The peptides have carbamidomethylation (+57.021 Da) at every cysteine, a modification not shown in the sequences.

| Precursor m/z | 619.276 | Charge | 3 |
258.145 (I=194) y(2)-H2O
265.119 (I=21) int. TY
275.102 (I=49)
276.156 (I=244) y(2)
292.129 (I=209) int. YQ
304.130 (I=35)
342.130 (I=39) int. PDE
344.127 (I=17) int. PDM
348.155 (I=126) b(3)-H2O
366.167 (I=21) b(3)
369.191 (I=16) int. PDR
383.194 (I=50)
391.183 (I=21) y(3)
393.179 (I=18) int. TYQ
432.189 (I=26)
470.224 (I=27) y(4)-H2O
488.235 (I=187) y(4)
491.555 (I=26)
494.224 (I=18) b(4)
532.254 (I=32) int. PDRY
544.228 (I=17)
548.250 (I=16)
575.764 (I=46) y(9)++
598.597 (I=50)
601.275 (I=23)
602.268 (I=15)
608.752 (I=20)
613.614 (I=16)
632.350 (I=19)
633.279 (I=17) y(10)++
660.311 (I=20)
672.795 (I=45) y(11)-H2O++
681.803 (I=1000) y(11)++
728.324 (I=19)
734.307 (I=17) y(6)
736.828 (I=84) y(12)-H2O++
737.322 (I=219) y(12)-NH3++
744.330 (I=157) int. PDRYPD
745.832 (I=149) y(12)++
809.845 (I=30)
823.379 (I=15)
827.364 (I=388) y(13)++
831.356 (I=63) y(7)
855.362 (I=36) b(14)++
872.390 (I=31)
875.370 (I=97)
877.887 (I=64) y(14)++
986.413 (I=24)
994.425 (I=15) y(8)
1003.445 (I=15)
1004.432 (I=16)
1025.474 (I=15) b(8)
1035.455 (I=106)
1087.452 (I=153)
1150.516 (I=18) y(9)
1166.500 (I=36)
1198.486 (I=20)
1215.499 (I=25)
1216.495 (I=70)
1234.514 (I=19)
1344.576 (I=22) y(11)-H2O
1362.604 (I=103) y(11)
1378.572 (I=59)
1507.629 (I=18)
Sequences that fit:
1. TTYQPDRYPDMPDEK: 0.99
Modified residues: none
Molecular formula: C80H118N20O29S
Matched intensity: 76%
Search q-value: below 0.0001
Protein's organism: Myxococcus xanthus
Observed mass: 1854.806 Da
Order not shown by the fragments: D10-M11

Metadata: The sample originates from Myxococcus xanthus DK 1622. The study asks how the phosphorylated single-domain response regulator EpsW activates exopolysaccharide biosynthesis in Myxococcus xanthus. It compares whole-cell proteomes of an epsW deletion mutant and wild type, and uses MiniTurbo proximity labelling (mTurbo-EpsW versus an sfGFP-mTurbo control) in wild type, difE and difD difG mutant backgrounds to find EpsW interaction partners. Conditions of this sample: strain: DK1622 background; material: cells. Cleavage enzyme: trypsin. Setup: Orbitrap Exploris 480, HCD.